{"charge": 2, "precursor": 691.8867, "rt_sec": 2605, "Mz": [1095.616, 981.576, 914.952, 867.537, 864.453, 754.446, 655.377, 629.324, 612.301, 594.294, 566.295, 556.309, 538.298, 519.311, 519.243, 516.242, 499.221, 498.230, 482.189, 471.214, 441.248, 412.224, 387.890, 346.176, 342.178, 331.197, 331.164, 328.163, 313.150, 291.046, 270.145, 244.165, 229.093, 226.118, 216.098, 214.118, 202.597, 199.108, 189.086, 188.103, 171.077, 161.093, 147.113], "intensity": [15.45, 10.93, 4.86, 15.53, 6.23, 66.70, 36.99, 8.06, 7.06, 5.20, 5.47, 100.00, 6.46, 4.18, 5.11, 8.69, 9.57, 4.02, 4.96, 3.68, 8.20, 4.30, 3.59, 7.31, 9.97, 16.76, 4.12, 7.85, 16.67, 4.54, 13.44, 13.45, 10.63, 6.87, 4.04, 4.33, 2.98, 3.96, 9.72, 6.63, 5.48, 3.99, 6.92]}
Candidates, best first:
  STVNNIVVPQSPK | almost certain
Chemical formula: C60H103N17O20
Calculated monoisotopic mass: 1381.7565 Da
Precursor error: +1.7 ppm
Share of listed intensity explained: 86%
Bonds covered: 10 of 12
Protein match: Tissue factor pathway inhibitor (Tfpi, O54819)
Taxon: Mus musculus
Residues whose order the peaks leave open: S1-T2, P9-Q10
Peak labels: 147.113 -> y1 | 244.165 -> y2 | 331.197 -> y3 | 556.309 -> y5 | 655.377 -> y6 | 754.446 -> y7 | 867.537 -> y8 | 981.576 -> y9 | 1095.616 -> y10 | 189.086 -> b2 | 516.242 -> b5 | 629.324 -> b6 | 441.248 -> y4-18 | 538.298 -> y5-18 | 171.077 -> b2-18 | 270.145 -> b3-18 | 498.230 -> b5-18 | 499.221 -> b5-17 | 612.301 -> b6-17 | 161.093 -> a2 | 188.103 -> internal-QS-28 | 214.118 -> internal-VN | 216.098 -> internal-QS | 226.118 -> internal-PQ | 229.093 -> internal-NN | 313.150 -> internal-PQS | 328.163 -> internal-VNN | 342.178 -> internal-NNI

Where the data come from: Material from Mus musculus was analysed. Cleavage enzyme: trypsin. Spectra from Q Exactive, fragmentation method HCD.